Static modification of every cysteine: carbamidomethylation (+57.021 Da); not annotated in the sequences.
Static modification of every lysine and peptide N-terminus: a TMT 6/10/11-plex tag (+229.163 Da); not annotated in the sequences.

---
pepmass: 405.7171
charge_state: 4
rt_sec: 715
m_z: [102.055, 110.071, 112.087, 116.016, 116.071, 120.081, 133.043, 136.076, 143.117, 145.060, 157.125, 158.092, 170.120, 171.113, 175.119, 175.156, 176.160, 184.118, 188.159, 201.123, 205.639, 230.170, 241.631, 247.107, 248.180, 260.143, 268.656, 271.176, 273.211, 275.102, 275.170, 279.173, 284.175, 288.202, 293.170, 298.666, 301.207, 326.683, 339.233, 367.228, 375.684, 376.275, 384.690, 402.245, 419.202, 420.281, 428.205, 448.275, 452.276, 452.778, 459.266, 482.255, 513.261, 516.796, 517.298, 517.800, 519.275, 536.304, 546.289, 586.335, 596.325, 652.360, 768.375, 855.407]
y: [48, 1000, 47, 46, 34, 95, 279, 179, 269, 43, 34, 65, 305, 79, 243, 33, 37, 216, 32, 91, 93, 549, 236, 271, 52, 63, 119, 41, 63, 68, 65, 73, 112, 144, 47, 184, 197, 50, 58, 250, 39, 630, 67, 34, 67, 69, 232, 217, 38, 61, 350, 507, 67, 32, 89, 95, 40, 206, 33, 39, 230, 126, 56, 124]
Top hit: HDLGLSGDHGNLR (99%)
Error: +0.9 ppm; Share of listed intensity explained: 58%; Species: Gallus gallus; Precursor neutral mass: 1618.839 Da
Fragment ions: 175.119 [y1 +R], 288.202 [y2 +L], 402.245 [y3 +N], 459.266 [y4 +G], 596.325 [y5 +H], 298.666 [y5^2+], 768.375 [y7 +GD], 384.690 [y7^2+], 855.407 [y8 +S], 428.205 [y8^2+], 513.261 [y10^2+ +GL], 367.228 [b1 +H], 184.118 [b1^2+], 482.255 [b2 +D], 241.631 [b2^2+], 652.360 [b4 +LG], 326.683 [b4^2+], 158.092 [y1-NH3], 271.176 [y2-NH3], 375.684 [y7-H2O^2+], 419.202 [y8-H2O^2+], 339.233 [a1], 143.117 [int(LG-CO)], 145.060 [int(SG)], 171.113 [int(LG)], 201.123 [int(LS)], 110.071 [imm. H], 112.087 [imm. R-NH3], 230.170 [whole tag]

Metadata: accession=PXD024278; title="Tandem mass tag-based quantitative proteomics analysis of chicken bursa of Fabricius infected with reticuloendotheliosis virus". The biological material was derived from Gallus gallus. Sample conditions: strain: specific-pathogen-free chicken; material: bursa of Fabricius; fraction: 8. Protease: trypsin. The mass spectrometer used was Q Exactive Plus, with HCD as the fragmentation method.